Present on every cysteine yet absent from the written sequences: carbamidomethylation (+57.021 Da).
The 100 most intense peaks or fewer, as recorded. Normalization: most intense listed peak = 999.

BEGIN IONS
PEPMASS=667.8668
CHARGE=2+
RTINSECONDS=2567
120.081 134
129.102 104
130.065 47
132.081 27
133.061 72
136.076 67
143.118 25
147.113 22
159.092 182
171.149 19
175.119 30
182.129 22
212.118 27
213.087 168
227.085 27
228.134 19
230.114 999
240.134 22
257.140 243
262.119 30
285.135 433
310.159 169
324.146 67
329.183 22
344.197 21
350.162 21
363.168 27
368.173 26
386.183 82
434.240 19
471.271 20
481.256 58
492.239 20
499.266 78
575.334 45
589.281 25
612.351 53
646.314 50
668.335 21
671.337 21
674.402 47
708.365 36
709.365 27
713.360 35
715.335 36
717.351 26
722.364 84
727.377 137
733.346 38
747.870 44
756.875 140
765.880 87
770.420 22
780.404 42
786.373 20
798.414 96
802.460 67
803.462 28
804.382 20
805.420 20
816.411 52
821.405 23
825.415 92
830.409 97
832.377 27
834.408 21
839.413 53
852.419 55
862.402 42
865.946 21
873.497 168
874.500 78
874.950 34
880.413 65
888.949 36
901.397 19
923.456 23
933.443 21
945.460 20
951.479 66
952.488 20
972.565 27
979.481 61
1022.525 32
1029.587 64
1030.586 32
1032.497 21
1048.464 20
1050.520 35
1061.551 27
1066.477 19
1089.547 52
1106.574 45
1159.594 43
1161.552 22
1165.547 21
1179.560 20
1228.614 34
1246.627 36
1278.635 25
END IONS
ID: TGFGVAQVAVVMR [very likely, 90%]
Formula: C59H99N17O16S; Calculated monoisotopic mass: 1333.7176 Da; Explained intensity: 10%; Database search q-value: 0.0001; Source protein: Epoxide hydrolase (Jheh2, Q8SZM7); Observed mass: 1333.719 Da
Assigned peaks:
  120.081 F immonium
  175.119 y1
  363.168 b4
  575.334 y5
  674.402 y6
  802.460 y7
  803.462 y7 13C
  873.497 y8
  874.500 y8 13C
  972.565 y9

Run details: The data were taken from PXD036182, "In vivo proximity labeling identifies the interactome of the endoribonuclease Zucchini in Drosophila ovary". This one is from Drosophila melanogaster. The peptides result from digestion with trypsin. Instrument used: Orbitrap Eclipse. Fragmentation used: HCD.